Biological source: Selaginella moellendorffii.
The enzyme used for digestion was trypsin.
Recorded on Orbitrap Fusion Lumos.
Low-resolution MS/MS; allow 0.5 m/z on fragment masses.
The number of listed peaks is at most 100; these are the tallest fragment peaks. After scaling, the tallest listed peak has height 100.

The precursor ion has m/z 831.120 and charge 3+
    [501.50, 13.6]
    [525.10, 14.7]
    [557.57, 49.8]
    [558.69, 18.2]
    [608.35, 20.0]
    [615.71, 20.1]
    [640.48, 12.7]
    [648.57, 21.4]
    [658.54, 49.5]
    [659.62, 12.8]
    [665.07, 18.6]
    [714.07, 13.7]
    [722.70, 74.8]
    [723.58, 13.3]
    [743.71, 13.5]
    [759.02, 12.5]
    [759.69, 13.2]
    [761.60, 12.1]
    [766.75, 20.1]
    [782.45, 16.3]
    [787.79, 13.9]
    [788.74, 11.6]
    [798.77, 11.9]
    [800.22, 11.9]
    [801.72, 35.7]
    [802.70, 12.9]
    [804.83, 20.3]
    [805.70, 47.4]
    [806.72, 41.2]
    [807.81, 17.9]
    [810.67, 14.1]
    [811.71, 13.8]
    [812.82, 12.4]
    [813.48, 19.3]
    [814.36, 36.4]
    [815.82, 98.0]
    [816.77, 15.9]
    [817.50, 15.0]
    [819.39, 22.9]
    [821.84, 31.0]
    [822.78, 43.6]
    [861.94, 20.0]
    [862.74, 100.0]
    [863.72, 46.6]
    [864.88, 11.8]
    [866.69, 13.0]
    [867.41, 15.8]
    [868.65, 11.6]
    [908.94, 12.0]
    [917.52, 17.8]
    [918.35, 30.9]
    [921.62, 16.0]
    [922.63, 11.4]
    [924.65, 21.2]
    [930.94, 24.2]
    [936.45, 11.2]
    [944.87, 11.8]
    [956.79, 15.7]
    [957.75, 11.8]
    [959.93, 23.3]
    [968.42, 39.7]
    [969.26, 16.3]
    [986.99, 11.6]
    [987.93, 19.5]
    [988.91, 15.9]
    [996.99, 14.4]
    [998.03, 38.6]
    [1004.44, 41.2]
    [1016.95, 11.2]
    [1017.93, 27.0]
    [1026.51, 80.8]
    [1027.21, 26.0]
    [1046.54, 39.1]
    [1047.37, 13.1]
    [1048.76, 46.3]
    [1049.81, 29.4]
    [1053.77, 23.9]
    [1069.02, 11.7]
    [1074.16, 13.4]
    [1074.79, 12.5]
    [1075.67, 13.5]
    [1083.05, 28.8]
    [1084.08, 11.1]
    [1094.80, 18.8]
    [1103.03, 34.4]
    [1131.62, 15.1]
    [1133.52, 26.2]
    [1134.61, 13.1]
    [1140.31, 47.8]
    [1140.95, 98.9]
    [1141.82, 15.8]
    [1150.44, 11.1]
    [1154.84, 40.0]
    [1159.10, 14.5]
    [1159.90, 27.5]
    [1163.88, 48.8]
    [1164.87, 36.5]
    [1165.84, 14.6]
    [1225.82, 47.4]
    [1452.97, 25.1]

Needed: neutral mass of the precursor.
It comes to 2490.338 Da, via (m/z − 1.00728) × 3.

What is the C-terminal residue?
R, arginine.

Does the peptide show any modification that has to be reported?
Negative.

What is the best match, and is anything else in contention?
  LVDIGPVHGQQALDWGFTGVLLR	99%

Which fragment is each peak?
y5 = 557.57 | y6 = 658.54 | y7 = 805.70 | y8 = 862.74 | y9 = 1048.76 | y9 2+ = 525.10 | y10 = 1163.88 | y18 2+ = 998.03 | y19 2+ = 1026.51 | y20 2+ = 1083.05 | y21 2+ = 1140.31 | b13 2+ = 665.07 | b14 2+ = 722.70 | b15 2+ = 815.82 | b18 2+ = 968.42 | b21 2+ = 1103.03 | y5 iso1 = 558.69 | y6 iso1 = 659.62 | y8 iso1 = 863.72 | y9 iso1 = 1049.81 | y10 iso1 = 1164.87

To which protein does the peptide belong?
NADH dehydrogenase [ubiquinone] iron-sulfur protein 2 (nad7, F2YI96), residues 206 to 228.

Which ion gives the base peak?
The peak at m/z 862.74 comes from y8, that is, the last 8 residues (GFTGVLLR), charge 1+.

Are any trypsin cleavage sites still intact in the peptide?
It has none.

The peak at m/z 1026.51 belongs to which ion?
The ion y19 2+ gives the peak at m/z 1026.51; it corresponds to the last 19 residues (GPVHGQQALDWGFTGVLLR), charge 2+.